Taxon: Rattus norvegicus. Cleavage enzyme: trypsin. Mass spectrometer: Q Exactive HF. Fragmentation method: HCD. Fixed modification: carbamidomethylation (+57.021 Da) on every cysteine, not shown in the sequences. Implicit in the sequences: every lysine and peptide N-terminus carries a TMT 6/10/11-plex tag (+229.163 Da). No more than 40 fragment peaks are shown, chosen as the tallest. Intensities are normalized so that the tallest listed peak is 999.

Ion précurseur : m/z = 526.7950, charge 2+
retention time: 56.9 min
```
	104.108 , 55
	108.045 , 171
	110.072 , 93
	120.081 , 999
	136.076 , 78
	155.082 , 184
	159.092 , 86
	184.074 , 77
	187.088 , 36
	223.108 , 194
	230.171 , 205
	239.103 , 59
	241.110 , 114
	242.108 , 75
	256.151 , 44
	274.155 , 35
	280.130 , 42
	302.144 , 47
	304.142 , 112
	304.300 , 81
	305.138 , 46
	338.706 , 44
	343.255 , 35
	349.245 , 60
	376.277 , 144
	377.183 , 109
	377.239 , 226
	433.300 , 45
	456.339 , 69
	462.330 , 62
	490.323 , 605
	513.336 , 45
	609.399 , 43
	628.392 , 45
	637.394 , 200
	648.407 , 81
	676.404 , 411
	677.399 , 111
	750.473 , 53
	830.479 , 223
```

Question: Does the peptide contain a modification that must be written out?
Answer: Nope.

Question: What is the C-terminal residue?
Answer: That is glycine (G).

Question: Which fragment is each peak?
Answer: 223.108 y2+ +FG; 280.130 y3+ +G; 377.183 y4+ +P; 377.239 b1+ +F; 490.323 b2+ +L; 676.404 b3+ +W; 830.479 b5+ +PG; 349.245 a1+; 462.330 a2+; 648.407 a3+; 155.082 int PG; 120.081 imm(F); 159.092 imm(W); 230.171 whole tag

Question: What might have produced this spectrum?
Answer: FLWPGFG 0.98